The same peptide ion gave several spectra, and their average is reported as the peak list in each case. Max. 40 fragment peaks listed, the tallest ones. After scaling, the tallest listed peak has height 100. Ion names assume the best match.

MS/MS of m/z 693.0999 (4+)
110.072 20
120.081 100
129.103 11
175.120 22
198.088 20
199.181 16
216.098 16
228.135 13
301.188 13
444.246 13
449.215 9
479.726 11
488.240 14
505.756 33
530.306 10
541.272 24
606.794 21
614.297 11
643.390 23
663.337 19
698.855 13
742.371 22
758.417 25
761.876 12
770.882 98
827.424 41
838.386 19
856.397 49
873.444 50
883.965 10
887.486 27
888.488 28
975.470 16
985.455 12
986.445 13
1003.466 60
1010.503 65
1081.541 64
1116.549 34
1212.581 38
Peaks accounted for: y1 +R at 175.120 | y5 at 530.306 | y6 +L at 643.390 | y7 +D at 758.417 | y8 +D at 873.444 | y9 +H at 1010.503 | y9^2+ at 505.756 | y10 +A at 1081.541 | y10^2+ at 541.272 | y11 +M at 1212.581 | y11^2+ at 606.794 | y12^2+ +L at 663.337 | y13^2+ +A at 698.855 | y14^2+ +S at 742.371 | y15^2+ +G at 770.882 | y16^2+ +I at 827.424 | y17^2+ +L at 883.965 | b5 at 614.297 | b8 +ANG at 856.397 | b9 +F at 1003.466 | b10 +L at 1116.549 | y15-18^2+ at 761.876 | b4-18 at 449.215 | b8-18 at 838.386 | b9-18 at 985.455 | b9-17 at 986.445 | a9 at 975.470 | GSA-18 internal at 198.088 | GSA internal at 216.098 | LN internal at 228.135 | imm H at 110.072 | imm F at 120.081
Candidates, best first:
- ELSHFANGFLIGSALMAHDDLNAAVR	99%
Modifications: none
Elemental formula: C122H189N35O37S
Calculated mass: 2768.3704 Da
Matched intensity: 88%
Residues the ladder does not order: E1-F5, A6-G8, N22-V25

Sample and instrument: Origin (species): Escherichia coli. Note that fragmentation was by HCD.